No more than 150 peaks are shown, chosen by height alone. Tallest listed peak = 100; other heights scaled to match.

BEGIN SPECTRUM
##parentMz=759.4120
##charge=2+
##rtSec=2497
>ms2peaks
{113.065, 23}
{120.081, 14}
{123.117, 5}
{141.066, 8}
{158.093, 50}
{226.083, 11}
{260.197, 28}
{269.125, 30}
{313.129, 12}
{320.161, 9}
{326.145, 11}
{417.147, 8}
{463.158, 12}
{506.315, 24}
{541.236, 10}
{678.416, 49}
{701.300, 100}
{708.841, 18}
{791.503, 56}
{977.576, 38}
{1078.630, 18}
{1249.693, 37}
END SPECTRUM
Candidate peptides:
1. (+26.02)-NQGNTWLTAFVLK (90%)
Mass error: +3.7 ppm | Bonds covered: 8 of 12 | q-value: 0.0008 | Measured neutral mass: 1516.809 Da | Residues the ladder does not order: T8-V11, L12-K13
Matched peaks: F immonium = 120.081; b1 = 141.066; y2 = 260.197; b2 = 269.125; internal-TAF = 320.161; b3 = 326.145; b5 = 541.236; y6 = 678.416; y7 = 791.503; y8 = 977.576; y9 = 1078.630; y11 = 1249.693

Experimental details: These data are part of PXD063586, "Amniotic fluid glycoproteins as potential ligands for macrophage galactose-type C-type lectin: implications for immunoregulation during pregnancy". This sample is of Homo sapiens origin. Digestion: trypsin. Acquisition instrument: Orbitrap Exploris 480.